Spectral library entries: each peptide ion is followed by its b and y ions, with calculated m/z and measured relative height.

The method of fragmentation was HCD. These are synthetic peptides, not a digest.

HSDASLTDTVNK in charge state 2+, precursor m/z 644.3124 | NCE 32
147.113 <25.5> [y1+]
225.098 <75.5> [b2+]
261.156 <100.0> [y2+]
306.143 <3.2> [b6++]
340.125 <20.2> [b3+]
356.667 <4.3> [b7++]
360.224 <16.0> [y3+]
411.162 <18.1> [b4+]
414.180 <2.1> [b8++]
439.235 <2.1> [y8++]
461.272 <36.2> [y4+]
464.704 <7.4> [b9++]
498.194 <14.9> [b5+]
571.260 <2.1> [b11++]
576.299 <10.6> [y5+]
611.278 <20.2> [b6+]
677.346 <14.9> [y6+]
712.326 <11.7> [b7+]
790.430 <8.5> [y7+]
827.353 <38.3> [b8+]
877.463 <13.8> [y8+]
928.401 <27.7> [b9+]
948.500 <18.1> [y9+]
1027.469 <17.0> [b10+]
1063.527 <36.2> [y10+]
1141.512 <9.6> [b11+]
1150.559 <51.1> [y11+]

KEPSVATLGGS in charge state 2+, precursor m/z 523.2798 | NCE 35
106.050 <100.0> [y1+]
163.071 <38.5> [y2+]
220.093 <20.9> [y3+]
258.145 <20.9> [b2+]
306.671 <3.3> [b6++]
333.177 <14.3> [y4+]
355.198 <20.9> [b3+]
357.195 <7.7> [b7++]
413.737 <2.2> [b8++]
434.225 <4.4> [y5+]
442.230 <5.5> [b4+]
505.262 <5.5> [y6+]
541.298 <15.4> [b5+]
612.335 <16.5> [b6+]
713.383 <34.1> [b7+]
788.415 <3.3> [y9+]
826.467 <12.1> [b8+]
883.488 <6.6> [b9+]

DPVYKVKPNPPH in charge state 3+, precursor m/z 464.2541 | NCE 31
156.077 <65.6> [y1+]
213.087 <31.2> [b2+]
253.130 <12.5> [y2+]
281.143 <23.4> [y5++]
312.155 <21.9> [b3+]
345.190 <6.2> [y6++]
350.182 <67.2> [y3+]
394.724 <9.4> [y7++]
458.772 <40.6> [y8++]
475.219 <4.7> [b4+]
540.303 <100.0> [y9++]
561.278 <34.4> [y5+]
589.838 <32.8> [y10++]
618.343 <1.6> [b11++]
638.364 <4.7> [y11++]
689.373 <15.6> [y6+]
702.382 <4.7> [b6+]
788.441 <20.3> [y7+]
916.536 <4.7> [y8+]

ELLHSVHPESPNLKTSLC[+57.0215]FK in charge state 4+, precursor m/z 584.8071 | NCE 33
147.113 <23.0> [y1+]
243.134 <25.0> [b2+]
294.181 <18.0> [y2+]
442.239 <8.0> [y7++]
454.212 <23.0> [y3+]
493.277 <3.0> [b4+]
507.597 <34.0> [y13+++]
553.284 <13.0> [y14+++]
565.285 <10.0> [b10++]
567.296 <14.0> [y4+]
580.309 <42.0> [b5+]
604.329 <14.0> [y10++]
615.317 <10.0> [y16+++]
628.339 <3.0> [b17+++]
647.845 <38.0> [y11++]
654.328 <32.0> [y5+]
661.004 <29.0> [y17+++]
670.833 <23.0> [b12++]
679.377 <10.0> [b6+]
698.698 <13.0> [y18+++]
712.366 <13.0> [y12++]
727.375 <10.0> [b13++]
755.376 <100.0> [y6+]
760.893 <53.0> [y13++]
816.436 <13.0> [b7+]
829.422 <7.0> [y14++]
883.471 <20.0> [y7+]
922.472 <7.0> [y16++]
996.555 <4.0> [y8+]
1207.650 <7.0> [y10+]

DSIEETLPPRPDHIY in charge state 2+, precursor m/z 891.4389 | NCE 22
316.150 <4.0> [b3+]
432.224 <5.0> [y3+]
445.193 <6.0> [b4+]
574.235 <5.0> [b5+]
604.825 <4.0> [y10++]
644.304 <5.0> [y5+]
669.346 <6.0> [y11++]
675.283 <13.0> [b6+]
733.867 <10.0> [y12++]
744.360 <27.0> [b13++]
788.367 <14.0> [b7+]
790.409 <4.0> [y13++]
800.405 <4.0> [y6+]
800.902 <65.0> [b14++]
833.925 <12.0> [y14++]
885.420 <9.0> [b8+]
897.458 <4.0> [y7+]
994.510 <100.0> [y8+]
1107.595 <10.0> [y9+]
1208.642 <6.0> [y10+]
1350.654 <4.0> [b12+]

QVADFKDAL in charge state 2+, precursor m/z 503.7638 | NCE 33
132.102 <62.5> [y1+]
203.139 <27.1> [y2+]
228.134 <31.2> [b2+]
299.171 <6.2> [b3+]
318.166 <4.2> [y3+]
402.698 <4.2> [b7++]
414.198 <2.1> [b4+]
438.217 <20.8> [b8++]
446.261 <72.9> [y4+]
593.329 <100.0> [y5+]
708.356 <50.0> [y6+]
779.393 <75.0> [y7+]
875.426 <6.2> [b8+]
878.462 <6.2> [y8+]